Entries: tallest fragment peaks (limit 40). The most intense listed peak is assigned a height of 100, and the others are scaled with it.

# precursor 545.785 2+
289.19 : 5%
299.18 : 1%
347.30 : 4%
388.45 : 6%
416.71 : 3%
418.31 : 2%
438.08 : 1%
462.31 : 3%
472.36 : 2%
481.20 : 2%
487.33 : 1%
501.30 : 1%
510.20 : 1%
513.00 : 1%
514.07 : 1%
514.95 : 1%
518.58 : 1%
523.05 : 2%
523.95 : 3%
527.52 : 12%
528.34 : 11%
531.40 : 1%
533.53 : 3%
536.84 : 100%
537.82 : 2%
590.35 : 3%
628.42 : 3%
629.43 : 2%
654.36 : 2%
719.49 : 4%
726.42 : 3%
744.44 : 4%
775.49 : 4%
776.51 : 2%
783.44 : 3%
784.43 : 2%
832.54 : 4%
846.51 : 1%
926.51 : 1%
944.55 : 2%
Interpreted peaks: 347.30 (y3 +ISK) | 462.31 (y4 +D) | 590.35 (y5 +K) | 719.49 (y6 +E) | 832.54 (y7 +I) | 416.71 (y7^2) | 501.30 (b4) | 744.44 (b6 +KD) | 726.42 (b6-H2O) | 536.84 (prec-H2O^2)
Interpretation: EEIEKDISK
How sure: 99%
Other candidates: none
Elemental formula: C46H79N11O19; Calculated mass: 1089.5554 Da; Intensity explained: 61%; Organism: Clostridioides difficile; Neutral mass: 1089.555 Da; Order not shown by the fragments: I7-K9

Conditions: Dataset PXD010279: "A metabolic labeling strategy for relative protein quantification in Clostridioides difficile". Organism of origin: Clostridioides difficile 630. The study establishes 15N metabolic labeling for relative protein quantification in Clostridioides difficile 630Δerm. Cytosolic proteomes of cells grown in complex medium (BHI) and two minimal media (CDMM, CDCM), harvested in late exponential and early stationary phase in biological triplicates, were spiked with a 15N-labelled heavy standard and compared with label-free quantification (NSAF, LFQ). Sample details: strain: 630Δerm; material: cells; extract: cytosolic protein fraction; medium: brain heart infusion (BHI) complex medium; time: early stationary phase; internal standard: 15N-labelled cells grown on 15N-CDCM. The protease here was trypsin. Setup: LTQ Orbitrap Velos, CID. Low-resolution MS/MS; allow 0.5 m/z on fragment masses.